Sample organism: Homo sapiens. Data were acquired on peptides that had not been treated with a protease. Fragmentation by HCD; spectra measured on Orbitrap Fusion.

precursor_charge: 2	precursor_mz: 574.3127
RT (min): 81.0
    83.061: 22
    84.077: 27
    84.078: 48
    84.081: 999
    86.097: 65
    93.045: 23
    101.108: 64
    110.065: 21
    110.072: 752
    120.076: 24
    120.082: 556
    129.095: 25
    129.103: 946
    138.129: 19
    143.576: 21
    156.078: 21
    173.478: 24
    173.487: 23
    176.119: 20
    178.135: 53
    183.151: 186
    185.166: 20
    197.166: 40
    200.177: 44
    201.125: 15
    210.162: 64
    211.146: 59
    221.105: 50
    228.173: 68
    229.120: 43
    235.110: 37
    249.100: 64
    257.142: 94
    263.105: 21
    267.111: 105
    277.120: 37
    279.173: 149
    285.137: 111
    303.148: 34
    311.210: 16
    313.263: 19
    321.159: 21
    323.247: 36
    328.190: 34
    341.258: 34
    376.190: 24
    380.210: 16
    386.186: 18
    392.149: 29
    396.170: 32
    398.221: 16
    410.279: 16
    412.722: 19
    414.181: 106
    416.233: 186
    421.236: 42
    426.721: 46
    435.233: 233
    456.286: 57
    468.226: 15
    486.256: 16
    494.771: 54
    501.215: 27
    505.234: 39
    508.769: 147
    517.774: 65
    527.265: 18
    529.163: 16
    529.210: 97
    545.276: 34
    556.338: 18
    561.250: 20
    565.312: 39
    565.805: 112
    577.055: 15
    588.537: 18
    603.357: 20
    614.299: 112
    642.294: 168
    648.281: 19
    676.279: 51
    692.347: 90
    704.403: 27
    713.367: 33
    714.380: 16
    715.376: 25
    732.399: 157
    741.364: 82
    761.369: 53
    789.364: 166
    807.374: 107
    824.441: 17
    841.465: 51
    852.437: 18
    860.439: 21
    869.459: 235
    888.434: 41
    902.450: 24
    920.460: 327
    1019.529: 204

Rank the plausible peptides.
KVLDFEHFL [0.99]

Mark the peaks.
84.08 [Imm-K-NH3] | 86.10 [Imm-L/I] | 101.11 [a1] | 110.07 [Imm-H] | 120.08 [Imm-F] | 200.18 [a2] | 201.13 [internal LD-CO] | 210.16 [b2-H2O] | 211.15 [b2-NH3] | 228.17 [b2] | 229.12 [internal LD] | 235.11 [internal DF-CO] | 249.10 [internal EH-H2O] | 257.14 [internal HF-CO] | 263.11 [internal DF] | 267.11 [internal EH] | 277.12 [internal FE] | 279.17 [y2] | 285.14 [internal HF] | 313.26 [a3] | 323.25 [b3-H2O] | 328.19 [internal VLD] | 341.26 [b3] | 376.19 [internal LDF] | 392.15 [internal DFE] | 396.17 [internal FEH-H2O] | 398.22 [y3-H2O] | 414.18 [internal FEH] | 416.23 [y3] | 426.72 [b7-NH3 2+] | 435.23 [b7 2+] | 456.29 [b4] | 505.23 [internal LDFE] | 508.77 [b8 2+] | 527.27 [y4-H2O] | 529.21 [internal DFEH] | 545.28 [y4] | 561.25 [internal FEHF] | 565.31 [precursor-H2O 2+] | 565.81 [precursor-NH3 2+] | 603.36 [b5] | 692.35 [y5] | 704.40 [a6] | 715.38 [b6-NH3] | 732.40 [b6] | 789.36 [y6-H2O] | 807.37 [y6] | 841.47 [a7] | 852.44 [b7-NH3] | 869.46 [b7] | 902.45 [y7-H2O] | 920.46 [y7] | 1019.53 [y8]

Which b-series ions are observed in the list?
b2, b3, b4, b5, b6, b7 and b8.